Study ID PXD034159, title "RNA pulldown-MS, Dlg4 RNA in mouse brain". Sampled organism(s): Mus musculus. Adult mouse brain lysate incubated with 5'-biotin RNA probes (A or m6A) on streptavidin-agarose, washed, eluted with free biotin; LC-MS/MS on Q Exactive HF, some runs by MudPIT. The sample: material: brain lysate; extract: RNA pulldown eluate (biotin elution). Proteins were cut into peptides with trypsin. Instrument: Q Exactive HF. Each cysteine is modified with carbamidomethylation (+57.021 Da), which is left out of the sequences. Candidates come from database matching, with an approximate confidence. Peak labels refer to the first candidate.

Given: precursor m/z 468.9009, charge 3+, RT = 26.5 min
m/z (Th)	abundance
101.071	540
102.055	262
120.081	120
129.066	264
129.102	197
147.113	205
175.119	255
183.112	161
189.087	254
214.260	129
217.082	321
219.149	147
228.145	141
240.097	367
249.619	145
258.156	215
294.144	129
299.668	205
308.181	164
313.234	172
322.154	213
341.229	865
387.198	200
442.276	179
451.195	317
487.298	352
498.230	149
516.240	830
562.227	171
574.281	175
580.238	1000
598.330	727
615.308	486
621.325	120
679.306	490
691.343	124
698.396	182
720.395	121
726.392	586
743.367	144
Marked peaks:
  101.071 immonium Q
  102.055 immonium E
  175.119 y1
  228.145 b2
  258.156 y2-64
  299.668 b5(2+)
  313.234 a3
  322.154 y2
  341.229 b3
  387.198 y3-64
  451.195 y3
  516.240 y4-64
  562.227 y4-18
  580.238 y4
  598.330 b5
  615.308 y5-64
  679.306 y5
  698.396 a6
  726.392 b6
  743.367 y6-64
Suggested sequence: RALEQQVEEM(+15.99)R
How sure: 99%
Runners-up: nothing close
Modified residues: oxidation on M10; Formula: C56H97N19O21S; Theoretical neutral mass: 1403.6827 Da; Precursor error: -1.3 ppm; Matched intensity: 68%; Source protein: Myosin-10 (Myh10, Q61879); Residues: 1535-1545